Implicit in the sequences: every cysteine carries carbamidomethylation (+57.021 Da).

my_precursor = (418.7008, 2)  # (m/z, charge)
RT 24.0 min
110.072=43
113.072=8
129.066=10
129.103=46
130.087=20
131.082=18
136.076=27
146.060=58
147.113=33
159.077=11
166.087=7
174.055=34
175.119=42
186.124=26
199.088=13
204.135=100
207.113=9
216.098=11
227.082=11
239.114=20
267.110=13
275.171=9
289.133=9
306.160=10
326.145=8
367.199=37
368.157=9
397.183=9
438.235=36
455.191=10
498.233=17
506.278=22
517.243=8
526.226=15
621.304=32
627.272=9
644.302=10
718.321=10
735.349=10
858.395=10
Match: TNDSLMR - 99%
PTMs: none
Monoisotopic mass: 835.3858 Da
Matched intensity: 17%
Backbone bonds with an ion: 5 of 6
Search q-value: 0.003
Protein match: Desmin (DES, P17661)
Protein's organism: Homo sapiens
Cleavage: one end was not made by the enzyme
Assignments:
175.119	y1 +R
306.160	y2 +M
506.278	y4 +SL
621.304	y5 +D
735.349	y6 +N
216.098	b2 +TN
289.133	y2-NH3
718.321	y6-NH3

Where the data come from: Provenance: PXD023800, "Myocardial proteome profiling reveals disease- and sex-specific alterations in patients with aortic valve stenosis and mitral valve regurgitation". Biological source: Homo sapiens. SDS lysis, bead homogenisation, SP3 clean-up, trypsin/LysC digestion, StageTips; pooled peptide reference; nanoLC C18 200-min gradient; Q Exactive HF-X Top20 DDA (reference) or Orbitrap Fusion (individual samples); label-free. The sample: run type: pooled QC; method: Q Exactive HF-X, label-free data-dependent acquisition, unfractionated. The proteins were cleaved with trypsin. Peptide fragmentation: HCD.